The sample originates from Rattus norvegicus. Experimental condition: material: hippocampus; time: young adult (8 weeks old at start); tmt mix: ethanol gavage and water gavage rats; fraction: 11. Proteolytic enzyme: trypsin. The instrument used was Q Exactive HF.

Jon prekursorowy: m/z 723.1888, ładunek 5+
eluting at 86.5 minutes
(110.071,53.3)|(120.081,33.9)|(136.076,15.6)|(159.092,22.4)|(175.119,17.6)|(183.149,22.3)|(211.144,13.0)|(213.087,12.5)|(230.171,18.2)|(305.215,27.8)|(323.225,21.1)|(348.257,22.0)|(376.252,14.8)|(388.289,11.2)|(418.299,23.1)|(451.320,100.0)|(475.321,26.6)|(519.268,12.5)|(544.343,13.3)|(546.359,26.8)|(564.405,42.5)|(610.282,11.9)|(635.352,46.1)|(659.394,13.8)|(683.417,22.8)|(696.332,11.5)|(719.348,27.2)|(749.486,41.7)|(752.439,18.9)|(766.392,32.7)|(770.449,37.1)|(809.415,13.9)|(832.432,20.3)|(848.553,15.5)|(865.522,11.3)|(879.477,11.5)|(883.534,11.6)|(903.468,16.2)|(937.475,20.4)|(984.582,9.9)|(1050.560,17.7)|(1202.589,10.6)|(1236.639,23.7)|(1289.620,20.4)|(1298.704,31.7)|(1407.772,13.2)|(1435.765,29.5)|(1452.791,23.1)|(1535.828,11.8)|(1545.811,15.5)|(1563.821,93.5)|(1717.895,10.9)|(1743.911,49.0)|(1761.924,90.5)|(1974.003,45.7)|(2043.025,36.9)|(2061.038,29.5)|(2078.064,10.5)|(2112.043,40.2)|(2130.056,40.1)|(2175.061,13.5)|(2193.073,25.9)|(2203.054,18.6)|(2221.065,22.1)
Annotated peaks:
immonium H 110.071
PD internal 213.087
tag ion 305.215
b1 418.299
y1 451.320
b2 546.359
y2 564.405
b3 683.417
y4 749.486
b4-H2O 752.439
b4 770.449
y5 848.553
b5-H2O 865.522
b5 883.534
b6 984.582
b9 1298.704
a10 1407.772
b10 1435.765
a11 1535.828
b11-H2O 1545.811
b11 1563.821
b13-H2O 1743.911
b13 1761.924
b15 1974.003
b16-H2O 2043.025
b16 2061.038
a17 2193.073
b17-H2O 2203.054
b17 2221.065
Possible peptides:
* (tmtpro)-IQHSITAQDHQPTPDSC(cam)IISMVVGQLK(tmtpro) [0.99]
Modified residues: a TMTpro tag on the N-terminus, carbamidomethylation on C17 and a TMTpro tag on K27
Intensity explained: 58%
Bond coverage: 17 of 26
Protein match: Nuclear transport factor 2 (Nutf2, P61972)
Residues: 64-90
Species: Rattus norvegicus
Order not fixed by the main ion series: A7-D9, P12-T13, P14-D15, I18-V22, G24-Q25